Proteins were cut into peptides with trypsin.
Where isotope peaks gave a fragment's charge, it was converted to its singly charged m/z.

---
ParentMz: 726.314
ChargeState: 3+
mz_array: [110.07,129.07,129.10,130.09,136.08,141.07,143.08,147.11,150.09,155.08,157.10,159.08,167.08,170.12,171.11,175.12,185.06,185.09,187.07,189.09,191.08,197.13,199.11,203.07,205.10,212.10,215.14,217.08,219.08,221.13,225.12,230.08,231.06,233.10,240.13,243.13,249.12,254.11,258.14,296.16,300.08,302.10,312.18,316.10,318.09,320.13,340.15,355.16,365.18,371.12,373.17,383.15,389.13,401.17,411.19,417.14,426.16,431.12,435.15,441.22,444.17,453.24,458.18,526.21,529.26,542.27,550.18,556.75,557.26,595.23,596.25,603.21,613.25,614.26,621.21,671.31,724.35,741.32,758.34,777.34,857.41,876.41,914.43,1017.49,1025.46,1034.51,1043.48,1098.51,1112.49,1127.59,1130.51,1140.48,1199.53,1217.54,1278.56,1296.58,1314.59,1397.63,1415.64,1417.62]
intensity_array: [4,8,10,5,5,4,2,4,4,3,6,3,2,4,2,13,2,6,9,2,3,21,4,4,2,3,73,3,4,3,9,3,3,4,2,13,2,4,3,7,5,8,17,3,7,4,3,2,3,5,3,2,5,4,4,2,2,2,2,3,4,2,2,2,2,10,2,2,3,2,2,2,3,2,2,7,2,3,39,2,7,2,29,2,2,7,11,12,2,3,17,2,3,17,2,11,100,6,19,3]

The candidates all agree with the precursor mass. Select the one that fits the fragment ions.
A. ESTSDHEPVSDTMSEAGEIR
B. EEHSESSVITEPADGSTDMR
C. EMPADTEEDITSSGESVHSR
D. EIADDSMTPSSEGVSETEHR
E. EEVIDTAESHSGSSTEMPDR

D, i.e. EIADDSMTPSSEGVSETEHR.

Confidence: 99%
Peak labels:
y1+: 175.12
y2+: 312.18
y3+: 441.22
y4+: 542.27
y5+: 671.31
y6+: 758.34
y7+: 857.41
y8+: 914.43
y9+: 1043.48
y10+: 1130.51
y11+: 1217.54
y12+: 1314.59
y13+: 1415.64
b2+: 243.13
y6-NH3+: 741.32
y9-H2O+: 1025.46
y10-H2O+: 1112.49
y10-H2O++: 556.75
y11-H2O+: 1199.53
y12-H2O+: 1296.58
y13-H2O+: 1397.63
b2-H2O+: 225.12
b3-H2O+: 296.16
b4-H2O+: 411.19
b5-H2O+: 526.21
b6-H2O+: 613.25
a2+: 215.14
int. GV-CO: 129.10
int. GV: 157.10
int. AD-CO: 159.08
int. PS-H2O: 167.08
int. TP-CO: 171.11
int. DS-H2O: 185.06
int. PS: 185.09
int. AD: 187.07
int. SE-CO: 189.09
int. SM-CO: 191.08
int. TP: 199.11
int. DS: 203.07
int. MT-CO: 205.10
int. SE: 217.08
int. SM: 219.08
int. DD: 231.06
int. MT: 233.10
int. DDS-H2O: 300.08
int. ADD: 302.10
int. DDS: 318.09
int. SMT: 320.13
int. TPSS: 373.17
int. ADDS: 389.13
int. PSSE: 401.17
int. DSMT: 435.15
int. PSSEGV: 557.26
H immonium: 110.07